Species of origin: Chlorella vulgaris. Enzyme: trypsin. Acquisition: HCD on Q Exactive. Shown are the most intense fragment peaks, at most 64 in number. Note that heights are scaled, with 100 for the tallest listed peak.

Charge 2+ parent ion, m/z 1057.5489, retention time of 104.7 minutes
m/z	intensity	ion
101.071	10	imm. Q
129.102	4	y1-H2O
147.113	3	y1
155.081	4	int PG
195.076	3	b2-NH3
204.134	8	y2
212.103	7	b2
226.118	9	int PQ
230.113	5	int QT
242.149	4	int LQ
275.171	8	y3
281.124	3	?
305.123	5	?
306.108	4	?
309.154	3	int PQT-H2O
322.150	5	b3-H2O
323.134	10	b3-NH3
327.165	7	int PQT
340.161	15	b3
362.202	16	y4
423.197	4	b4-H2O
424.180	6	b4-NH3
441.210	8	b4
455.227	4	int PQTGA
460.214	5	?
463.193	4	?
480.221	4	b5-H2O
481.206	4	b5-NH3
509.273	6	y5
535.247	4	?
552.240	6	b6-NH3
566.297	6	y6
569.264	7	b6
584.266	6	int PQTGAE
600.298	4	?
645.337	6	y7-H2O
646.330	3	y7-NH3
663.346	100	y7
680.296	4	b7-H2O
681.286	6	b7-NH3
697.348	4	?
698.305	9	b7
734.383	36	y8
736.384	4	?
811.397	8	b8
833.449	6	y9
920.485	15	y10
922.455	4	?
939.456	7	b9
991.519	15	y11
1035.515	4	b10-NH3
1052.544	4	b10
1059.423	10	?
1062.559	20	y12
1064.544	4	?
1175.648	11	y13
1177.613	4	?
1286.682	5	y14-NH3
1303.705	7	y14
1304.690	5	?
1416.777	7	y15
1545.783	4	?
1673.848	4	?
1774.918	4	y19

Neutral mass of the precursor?
The expression (m/z − 1.00728) × 2 evaluates to 2113.083 Da.

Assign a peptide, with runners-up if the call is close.
#1 NPQTGAELQIAASVAPGFSAGK (confidence 99%)

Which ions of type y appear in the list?
y1, y2, y3, y4, y5, y6, y7, y8, y9, y10, y11, y12, y13, y14, y15 and y19.